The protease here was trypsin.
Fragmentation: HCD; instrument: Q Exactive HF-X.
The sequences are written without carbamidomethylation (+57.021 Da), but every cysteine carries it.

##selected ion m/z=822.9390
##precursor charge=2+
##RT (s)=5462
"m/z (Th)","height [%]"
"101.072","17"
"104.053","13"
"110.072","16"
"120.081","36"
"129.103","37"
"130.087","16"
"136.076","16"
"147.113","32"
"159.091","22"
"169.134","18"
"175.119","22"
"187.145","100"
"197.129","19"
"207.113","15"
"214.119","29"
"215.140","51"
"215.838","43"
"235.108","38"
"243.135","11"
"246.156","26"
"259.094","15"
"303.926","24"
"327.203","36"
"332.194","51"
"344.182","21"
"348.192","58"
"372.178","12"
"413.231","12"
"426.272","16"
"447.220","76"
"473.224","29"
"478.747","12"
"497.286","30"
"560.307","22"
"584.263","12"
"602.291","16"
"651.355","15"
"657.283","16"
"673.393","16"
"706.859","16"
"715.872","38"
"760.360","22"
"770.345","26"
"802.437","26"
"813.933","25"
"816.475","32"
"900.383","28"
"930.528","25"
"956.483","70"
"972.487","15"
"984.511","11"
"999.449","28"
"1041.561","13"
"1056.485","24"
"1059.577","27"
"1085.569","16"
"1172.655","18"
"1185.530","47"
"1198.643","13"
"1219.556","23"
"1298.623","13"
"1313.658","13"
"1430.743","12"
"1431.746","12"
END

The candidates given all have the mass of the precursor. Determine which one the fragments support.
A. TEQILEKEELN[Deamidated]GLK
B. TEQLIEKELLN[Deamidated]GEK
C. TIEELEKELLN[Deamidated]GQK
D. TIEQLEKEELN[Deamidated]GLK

Choose C, TIEELEKELLN[Deamidated]GQK. Compare the matched b and y ions: 1 for A, 1 for B, 18 for C and 6 for D.

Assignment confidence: confident, 99%
Explained peaks:
* 187.145 = a2
* 447.220 = y4
* 215.140 = b2
* 332.194 = y3
* 715.872 = y12^2
* 129.103 = y1-H2O
* 147.113 = y1
* 473.224 = b4
* 1059.577 = y9
* 802.437 = y7
* 930.528 = y8
* 813.933 = precursor-H2O^2
* 560.307 = y5
* 344.182 = b3
* 197.129 = b2-H2O
* 1172.655 = y10
* 101.072 = Q immonium
* 673.393 = y6
* 130.087 = y1-NH3
* 706.859 = y12-H2O^2
* 1085.569 = b9
* 972.487 = b8
* 651.355 = y11^2
* 259.094 = internal-EE
* 1198.643 = b10
* 1041.561 = y9-H2O
* 1431.746 = y12 13C
* 1430.743 = y12
* 372.178 = internal-IEE
* 243.135 = internal-IE